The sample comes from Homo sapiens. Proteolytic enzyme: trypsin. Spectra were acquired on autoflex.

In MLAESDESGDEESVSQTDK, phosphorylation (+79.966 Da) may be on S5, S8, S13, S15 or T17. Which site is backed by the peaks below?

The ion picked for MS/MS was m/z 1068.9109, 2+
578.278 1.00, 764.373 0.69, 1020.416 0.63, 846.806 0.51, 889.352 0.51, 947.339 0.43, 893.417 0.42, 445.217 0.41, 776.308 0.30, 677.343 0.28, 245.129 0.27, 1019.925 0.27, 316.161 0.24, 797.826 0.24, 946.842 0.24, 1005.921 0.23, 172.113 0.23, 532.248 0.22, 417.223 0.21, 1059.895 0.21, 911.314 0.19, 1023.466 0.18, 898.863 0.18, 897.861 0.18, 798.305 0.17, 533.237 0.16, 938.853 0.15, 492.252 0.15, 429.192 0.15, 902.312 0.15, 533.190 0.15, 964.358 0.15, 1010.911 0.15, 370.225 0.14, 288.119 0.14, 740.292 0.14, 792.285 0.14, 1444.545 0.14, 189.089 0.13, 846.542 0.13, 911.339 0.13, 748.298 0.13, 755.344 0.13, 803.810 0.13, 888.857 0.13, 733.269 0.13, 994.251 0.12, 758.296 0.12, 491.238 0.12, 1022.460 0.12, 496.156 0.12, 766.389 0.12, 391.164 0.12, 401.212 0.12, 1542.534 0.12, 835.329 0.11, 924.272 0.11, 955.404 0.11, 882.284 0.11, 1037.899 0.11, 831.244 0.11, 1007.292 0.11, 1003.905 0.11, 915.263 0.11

It is S8, and not S5, that fits b5 at 532.248 and b7 at 776.308. Supporting ion data: y7 at 764.373, y8 at 893.417 and y9 at 1022.460. Fit: S8, not S13. Localization to S8 is in line with y5 at 578.278, y7 at 764.373 and y8 at 893.417; localization to S15 is not. The peptide is MLAESDES(+79.97)GDEESVSQTDK, with the modification on S8.

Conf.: fairly high
Fragment matches: y5 = 578.278 | y7 = 764.373 | y15^2+ = 846.806 | y17^2+ M+1 = 947.339 | y8 = 893.417 | b4 = 445.217 | b7 = 776.308 | y6 = 677.343 | b2 = 245.129 | p-H3PO4^2+ = 1019.925 | b3 = 316.161 | y15-H3PO4^2+ = 797.826 | y17^2+ = 946.842 | b5 = 532.248 | p-H2O^2+ = 1059.895 | y17-H3PO4^2+ = 897.861 | y16-H2O^2+ = 902.312 | AES internal = 288.119 | y16^2+ = 911.339 | b7-H2O = 758.296 | y4 = 491.238 | y9 = 1022.460